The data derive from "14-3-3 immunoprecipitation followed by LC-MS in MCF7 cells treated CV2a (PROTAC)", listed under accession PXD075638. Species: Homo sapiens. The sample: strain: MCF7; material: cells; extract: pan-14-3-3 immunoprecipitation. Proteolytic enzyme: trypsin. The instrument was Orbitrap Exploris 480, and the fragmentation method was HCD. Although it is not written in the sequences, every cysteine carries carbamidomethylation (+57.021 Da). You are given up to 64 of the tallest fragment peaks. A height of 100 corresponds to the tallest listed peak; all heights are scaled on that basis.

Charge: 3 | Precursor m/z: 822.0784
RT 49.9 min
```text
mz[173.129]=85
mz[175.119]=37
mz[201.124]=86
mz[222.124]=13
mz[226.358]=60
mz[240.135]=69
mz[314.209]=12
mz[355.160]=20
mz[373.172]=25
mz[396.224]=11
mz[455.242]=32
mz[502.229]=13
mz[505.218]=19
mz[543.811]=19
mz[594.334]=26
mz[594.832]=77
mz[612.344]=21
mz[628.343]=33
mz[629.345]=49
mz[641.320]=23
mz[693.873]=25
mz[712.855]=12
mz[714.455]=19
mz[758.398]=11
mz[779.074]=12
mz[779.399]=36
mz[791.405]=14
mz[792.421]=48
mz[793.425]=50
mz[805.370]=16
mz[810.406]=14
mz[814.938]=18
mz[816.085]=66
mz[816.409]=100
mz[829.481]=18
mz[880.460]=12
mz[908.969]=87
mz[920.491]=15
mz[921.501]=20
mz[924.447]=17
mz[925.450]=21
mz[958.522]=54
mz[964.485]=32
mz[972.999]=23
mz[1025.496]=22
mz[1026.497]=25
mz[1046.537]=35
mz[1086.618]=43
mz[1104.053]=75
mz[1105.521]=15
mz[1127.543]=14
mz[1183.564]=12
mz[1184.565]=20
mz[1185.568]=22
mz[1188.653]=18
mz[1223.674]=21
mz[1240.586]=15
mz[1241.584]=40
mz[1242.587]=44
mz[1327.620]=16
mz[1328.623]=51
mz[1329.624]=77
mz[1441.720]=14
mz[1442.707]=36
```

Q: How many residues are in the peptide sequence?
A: 20 residues.

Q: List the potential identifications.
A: EKDFQGMLEYHKEDEALLIR 99%

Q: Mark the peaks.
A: 175.12 -> y1; 714.46 -> y6; 829.48 -> y7; 958.52 -> y8; 1086.62 -> y9; 543.81 -> y9(2+); 1223.67 -> y10; 612.34 -> y10(2+); 693.87 -> y11(2+); 758.40 -> y12(2+); 814.94 -> y13(2+); 880.46 -> y14(2+); 908.97 -> y15(2+); 973.00 -> y16(2+); 1046.54 -> y17(2+); 1104.05 -> y18(2+); 373.17 -> b3; 964.49 -> y16-NH3(2+); 240.14 -> b2-H2O; 355.16 -> b3-H2O; 502.23 -> b4-H2O; 816.09 -> precursor-H2O(3+); 816.41 -> precursor-NH3(3+)